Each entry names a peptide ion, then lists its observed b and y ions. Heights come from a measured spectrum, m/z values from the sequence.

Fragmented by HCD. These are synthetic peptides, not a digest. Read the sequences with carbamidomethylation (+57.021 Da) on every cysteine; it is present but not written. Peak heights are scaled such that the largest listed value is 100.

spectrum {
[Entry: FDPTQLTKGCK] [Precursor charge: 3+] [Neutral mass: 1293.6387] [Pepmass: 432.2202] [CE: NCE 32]
#M/Z	RA	ion
147.113	20	y1+
246.634	2	y4++
263.103	42	b2+
297.157	2	y5++
307.143	10	y2+
353.699	2	y6++
364.165	43	y3+
417.729	11	y7++
468.253	46	y8++
492.260	24	y4+
516.779	100	y9++
574.292	8	y10++
593.308	49	y5+
706.392	56	y6+
803.393	1	b7+
834.450	34	y7+
935.498	40	y8+
}

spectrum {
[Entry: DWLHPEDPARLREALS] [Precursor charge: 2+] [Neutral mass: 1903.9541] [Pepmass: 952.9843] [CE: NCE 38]
#M/Z	RA	ion
110.071	100	H immonium
302.114	38	b2+
415.198	5	b3+
419.214	1	y4+
506.799	27	y9++
552.257	19	b4+
575.315	3	y5+
677.360	11	y12++
688.399	4	y6+
745.889	7	y13++
778.352	5	b6+
802.431	2	y14++
808.402	1	b13++
893.379	10	b7+
895.471	13	y15++
900.463	1	b15++
1012.590	38	y9+
1127.617	2	y10+
1353.712	4	y12+
}

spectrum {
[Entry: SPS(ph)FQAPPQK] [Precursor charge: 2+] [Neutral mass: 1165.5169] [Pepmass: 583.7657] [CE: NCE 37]
#M/Z	RA	ion
147.113	31	y1+
185.092	30	b2+
372.224	31	y3+
469.277	100	y4+
540.314	29	y5+
668.373	8	y6+
815.441	6	y7+
}

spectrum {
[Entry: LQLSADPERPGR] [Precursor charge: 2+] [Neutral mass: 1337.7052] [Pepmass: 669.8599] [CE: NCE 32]
#M/Z	RA	ion
175.119	7	y1+
242.150	34	b2+
329.193	11	y3+
355.234	14	b3+
356.198	100	y6++
442.266	2	b4+
485.294	8	y4+
492.746	3	y9++
549.289	7	y10++
613.318	5	y11++
628.330	11	b6+
711.390	37	y6+
826.417	2	y7+
984.486	4	y9+
1010.527	4	b9+
1097.570	8	y10+
}

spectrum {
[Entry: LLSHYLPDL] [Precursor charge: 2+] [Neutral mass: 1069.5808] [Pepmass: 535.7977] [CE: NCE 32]
#M/Z	RA	ion
132.102	38	y1+
227.175	6	b2+
247.129	13	y2+
307.668	2	b5++
344.182	74	y3+
451.266	21	b4+
457.266	4	y4+
479.256	8	y8++
614.330	100	b5+
727.414	80	b6+
824.466	1	b7+
844.420	5	y7+
939.493	26	b8+
957.504	2	y8+
}

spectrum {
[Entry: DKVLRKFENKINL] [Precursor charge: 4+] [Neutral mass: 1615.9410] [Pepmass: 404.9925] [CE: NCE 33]
#M/Z	RA	ion
132.102	100	y1+
244.129	41	b2+
246.145	15	y2+
306.695	7	b5++
339.534	3	b8+++
343.198	26	b3+
370.742	5	b6++
377.549	4	b9+++
387.896	1	y9+++
420.247	17	b10+++
425.591	4	y10+++
444.277	13	b7++
456.282	6	b4+
457.942	39	b11+++
458.614	31	y11+++
495.956	17	b12+++
501.312	10	y12+++
508.798	32	b8++
565.819	35	b9++
581.341	5	y9++
601.367	4	y5+
629.867	45	b10++
637.883	4	y10++
686.409	19	b11++
687.417	8	y11++
740.478	2	b6+
1016.589	4	b8+
1130.632	2	b9+
}

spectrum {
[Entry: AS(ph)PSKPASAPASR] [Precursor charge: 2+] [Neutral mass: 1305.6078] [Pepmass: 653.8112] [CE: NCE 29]
#M/Z	RA	ion
175.119	2	y1+
378.704	1	y8++
430.241	4	y4+
442.751	4	y9++
501.278	2	y5+
534.793	20	y11++
588.310	3	y6+
659.347	3	y7+
756.400	100	y8+
884.495	4	y9+
971.527	5	y10+
}

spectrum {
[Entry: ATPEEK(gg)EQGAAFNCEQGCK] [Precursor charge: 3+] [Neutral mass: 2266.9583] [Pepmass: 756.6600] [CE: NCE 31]
#M/Z	RA	ion
147.113	13	y1+
173.092	47	b2+
307.143	12	y2+
311.137	3	y5++
364.165	44	y3+
391.152	2	y6++
448.173	12	y7++
492.223	53	y4+
514.238	6	b8++
521.708	21	y8++
557.226	7	y9++
621.266	34	y5+
744.342	4	b13++
781.297	62	y6+
870.875	9	y14++
895.340	100	y7+
935.396	10	y15++
999.918	5	y16++
1042.408	69	y8+
1048.444	73	y17++
1113.445	52	y9+
1184.482	9	y10+
1241.504	25	y11+
1369.562	5	y12+
1498.605	4	y13+
}

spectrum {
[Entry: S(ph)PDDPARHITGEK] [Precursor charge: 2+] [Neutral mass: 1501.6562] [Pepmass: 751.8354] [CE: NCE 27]
#M/Z	RA	ion
147.113	4	y1+
333.177	8	y3+
380.085	2	b3+
434.225	9	y4+
495.112	8	b4+
504.783	38	y9++
547.309	3	y5+
562.296	43	y10++
619.810	25	y11++
668.336	100	y12++
678.783	6	b12++
684.367	5	y6+
1008.559	25	y9+
1069.446	4	b9+
1123.585	4	y10+
}

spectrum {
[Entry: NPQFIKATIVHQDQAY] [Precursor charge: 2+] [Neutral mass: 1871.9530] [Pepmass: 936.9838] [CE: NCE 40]
#M/Z	RA	ion
182.081	14	y1+
212.103	26	b2+
253.118	4	y2+
340.162	100	b3+
487.230	42	b4+
600.314	15	b5+
624.262	3	y5+
689.385	4	b12++
761.321	34	y6+
799.446	6	b7+
860.390	8	y7+
900.494	4	b8+
1013.578	3	b9+
1074.521	3	y9+
1112.646	3	b10+
1145.559	4	y10+
1273.654	7	y11+
1386.738	2	y12+
}

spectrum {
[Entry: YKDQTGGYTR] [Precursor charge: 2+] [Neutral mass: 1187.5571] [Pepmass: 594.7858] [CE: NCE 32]
#M/Z	RA	ion
175.119	5	y1+
276.167	2	y2+
292.166	19	b2+
407.193	11	b3+
496.251	5	y4+
513.254	40	y9++
535.251	2	b4+
553.273	22	y5+
636.299	3	b5+
654.321	27	y6+
782.379	27	y7+
897.406	100	y8+
1025.501	3	y9+
}

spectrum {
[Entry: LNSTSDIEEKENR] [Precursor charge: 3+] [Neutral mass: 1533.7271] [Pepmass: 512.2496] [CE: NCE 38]
#M/Z	RA	ion
175.119	15	y1+
228.134	28	b2+
273.653	2	y4++
289.162	45	y2+
315.166	4	b3+
338.175	4	y5++
402.696	6	y6++
418.204	34	y3+
459.238	28	y7++
516.751	17	y8++
546.299	47	y4+
560.267	43	y9++
610.791	17	y10++
618.273	1	b6+
654.307	22	y11++
675.342	62	y5+
711.329	7	y12++
804.385	100	y6+
917.469	39	y7+
1032.496	29	y8+
1119.528	42	y9+
1220.575	8	y10+
}

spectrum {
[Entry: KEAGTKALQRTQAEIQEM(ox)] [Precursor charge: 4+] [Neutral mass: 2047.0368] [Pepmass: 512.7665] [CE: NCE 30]
#M/Z	RA	ion
166.053	84	y1+
258.145	2	b2+
295.096	13	y2+
343.695	1	b7++
400.237	2	b8++
423.154	1	y3+
461.928	5	b13+++
487.251	3	b5+
504.942	66	b14+++
542.317	4	b10++
542.637	43	b15+++
585.323	33	b16+++
592.841	2	b11++
615.346	4	b6+
628.338	13	b17+++
656.870	4	b12++
692.389	8	b13++
756.910	100	b14++
799.467	11	b8+
813.452	71	b15++
877.481	20	b16++
}

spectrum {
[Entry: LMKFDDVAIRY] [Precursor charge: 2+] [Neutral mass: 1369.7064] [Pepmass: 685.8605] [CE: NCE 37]
#M/Z	RA	ion
182.081	3	y1+
245.132	3	b2+
338.182	9	y2+
451.266	6	y3+
520.295	7	b4+
522.303	18	y4+
563.798	11	y9++
621.372	57	y5+
629.318	2	y10++
736.399	46	y6+
750.349	1	b6+
851.426	52	y7+
998.494	100	y8+
1126.589	30	y9+
1257.630	5	y10+
}